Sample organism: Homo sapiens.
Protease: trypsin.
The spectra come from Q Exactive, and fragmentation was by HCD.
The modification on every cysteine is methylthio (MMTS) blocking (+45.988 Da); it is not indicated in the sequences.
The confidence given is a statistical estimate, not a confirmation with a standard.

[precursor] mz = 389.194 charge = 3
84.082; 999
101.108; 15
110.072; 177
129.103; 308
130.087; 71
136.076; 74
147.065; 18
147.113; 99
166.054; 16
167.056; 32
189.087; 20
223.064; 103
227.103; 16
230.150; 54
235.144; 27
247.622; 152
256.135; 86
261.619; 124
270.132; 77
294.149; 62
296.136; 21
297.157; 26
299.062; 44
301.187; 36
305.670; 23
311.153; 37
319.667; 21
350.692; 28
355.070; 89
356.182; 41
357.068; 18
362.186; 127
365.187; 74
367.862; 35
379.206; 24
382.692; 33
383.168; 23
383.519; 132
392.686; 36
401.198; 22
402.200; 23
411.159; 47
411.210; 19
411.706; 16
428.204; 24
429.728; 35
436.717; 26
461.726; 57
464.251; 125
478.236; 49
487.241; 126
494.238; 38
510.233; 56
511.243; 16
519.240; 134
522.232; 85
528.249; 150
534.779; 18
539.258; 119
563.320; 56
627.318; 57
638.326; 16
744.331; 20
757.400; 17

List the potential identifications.
KDTGHVYAM[+15.9949]K
Posterior probability: 0.99

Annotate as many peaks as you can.
* 147.113 = y(1)
* 294.149 = y(2)
* 365.187 = y(3)
* 528.249 = y(4)
* 627.318 = y(5)
* 382.692 = y(6) 2+
* 461.726 = y(8) 2+
* 519.240 = y(9) 2+
* 402.200 = b(4)
* 539.258 = b(5)
* 270.132 = b(5) 2+
* 638.326 = b(6)
* 319.667 = b(6) 2+
* 401.198 = b(7) 2+
* 436.717 = b(8) 2+
* 510.233 = b(9) 2+
* 129.103 = y(1)-H2O
* 130.087 = y(1)-NH3
* 230.150 = y(2)-CH4SO
* 301.187 = y(3)-CH4SO
* 464.251 = y(4)-CH4SO
* 563.320 = y(5)-CH4SO
* 350.692 = y(6)-CH4SO 2+
* 757.400 = y(7)-CH4SO
* 429.728 = y(8)-CH4SO 2+
* 487.241 = y(9)-CH4SO 2+
* 227.103 = b(2)-NH3
* 522.232 = b(5)-NH3
* 261.619 = b(5)-NH3 2+
* 311.153 = b(6)-NH3 2+
* 392.686 = b(7)-NH3 2+
* 428.204 = b(8)-NH3 2+
* 101.108 = a(1)
* 367.862 = parent-CH4SO 3+
* 383.519 = parent-NH3 3+
* 296.136 = int. TGH
* 84.082 = immonium K-NH3
* 110.072 = immonium H
* 136.076 = immonium Y

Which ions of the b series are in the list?
b4, b5, b6, b7, b8 and b9.